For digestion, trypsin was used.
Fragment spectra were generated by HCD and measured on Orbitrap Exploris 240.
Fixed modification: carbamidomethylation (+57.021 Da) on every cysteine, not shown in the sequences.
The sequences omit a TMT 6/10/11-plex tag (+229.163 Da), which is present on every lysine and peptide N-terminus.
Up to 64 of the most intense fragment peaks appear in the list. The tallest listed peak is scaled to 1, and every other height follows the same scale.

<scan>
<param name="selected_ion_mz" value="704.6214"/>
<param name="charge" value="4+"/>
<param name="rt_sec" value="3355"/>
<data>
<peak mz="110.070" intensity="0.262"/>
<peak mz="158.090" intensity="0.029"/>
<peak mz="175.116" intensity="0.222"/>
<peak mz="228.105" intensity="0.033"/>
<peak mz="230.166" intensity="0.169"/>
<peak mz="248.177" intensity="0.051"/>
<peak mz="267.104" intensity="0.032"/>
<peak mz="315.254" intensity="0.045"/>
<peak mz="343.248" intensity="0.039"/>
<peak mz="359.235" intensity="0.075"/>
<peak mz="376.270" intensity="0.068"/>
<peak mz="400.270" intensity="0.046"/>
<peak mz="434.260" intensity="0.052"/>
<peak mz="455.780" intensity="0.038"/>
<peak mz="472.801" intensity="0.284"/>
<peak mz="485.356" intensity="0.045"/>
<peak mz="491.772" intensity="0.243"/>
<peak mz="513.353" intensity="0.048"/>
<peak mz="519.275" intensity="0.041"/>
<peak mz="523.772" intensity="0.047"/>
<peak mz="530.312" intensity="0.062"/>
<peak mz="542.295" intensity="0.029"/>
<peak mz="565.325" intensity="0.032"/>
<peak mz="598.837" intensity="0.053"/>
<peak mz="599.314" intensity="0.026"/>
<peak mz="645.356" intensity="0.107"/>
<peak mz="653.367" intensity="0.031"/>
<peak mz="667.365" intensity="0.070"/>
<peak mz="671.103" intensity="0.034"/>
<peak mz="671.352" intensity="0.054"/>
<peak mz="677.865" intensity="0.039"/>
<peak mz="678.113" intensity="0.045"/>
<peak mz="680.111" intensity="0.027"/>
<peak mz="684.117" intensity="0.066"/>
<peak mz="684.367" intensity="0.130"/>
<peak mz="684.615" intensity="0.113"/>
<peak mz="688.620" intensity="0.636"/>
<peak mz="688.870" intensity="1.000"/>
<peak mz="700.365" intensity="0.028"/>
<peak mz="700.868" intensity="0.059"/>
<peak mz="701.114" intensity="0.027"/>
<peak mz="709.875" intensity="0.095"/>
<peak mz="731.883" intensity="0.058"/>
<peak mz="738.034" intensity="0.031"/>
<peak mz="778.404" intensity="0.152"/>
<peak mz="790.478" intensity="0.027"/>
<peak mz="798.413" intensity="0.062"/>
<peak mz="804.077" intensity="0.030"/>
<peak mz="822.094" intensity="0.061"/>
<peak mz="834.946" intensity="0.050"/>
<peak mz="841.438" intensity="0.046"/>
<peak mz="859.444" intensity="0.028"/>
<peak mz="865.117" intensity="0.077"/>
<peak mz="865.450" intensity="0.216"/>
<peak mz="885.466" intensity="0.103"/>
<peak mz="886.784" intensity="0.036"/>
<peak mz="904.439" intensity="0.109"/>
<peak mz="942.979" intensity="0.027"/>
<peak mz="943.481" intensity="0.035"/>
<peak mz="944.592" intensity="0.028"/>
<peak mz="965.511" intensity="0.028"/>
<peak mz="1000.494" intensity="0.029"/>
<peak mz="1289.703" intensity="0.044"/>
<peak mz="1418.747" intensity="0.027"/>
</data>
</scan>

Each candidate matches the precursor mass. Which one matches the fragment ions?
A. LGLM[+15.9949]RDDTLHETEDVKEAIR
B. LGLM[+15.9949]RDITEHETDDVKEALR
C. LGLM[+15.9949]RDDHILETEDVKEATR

A fits best. Count the b and y ions that match: 19 for A, 10 for B and 8 for C.

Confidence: 99%
Fragment ions: 175.116 is y1; 359.235 is y3; 944.592 is y6; 472.801 is y6++; 530.312 is y7++; 1289.703 is y9; 645.356 is y9++; 1418.747 is y10; 709.875 is y10++; 778.404 is y11++; 519.275 is y11+++; 834.946 is y12++; 885.466 is y13++; 942.979 is y14++; 1000.494 is y15++; 343.248 is b1; 400.270 is b2; 513.353 is b3; 523.772 is b7++; 158.090 is y1-NH3; 700.868 is y10-H2O++; 315.254 is a1; 485.356 is a3; 688.620 is prec-CH4SO++++; 700.365 is prec-NH3++++; 110.070 is imm H; 230.166 is tag ion; 688.870 is prec-CH4SO++++ iso1; 943.481 is y14++ iso1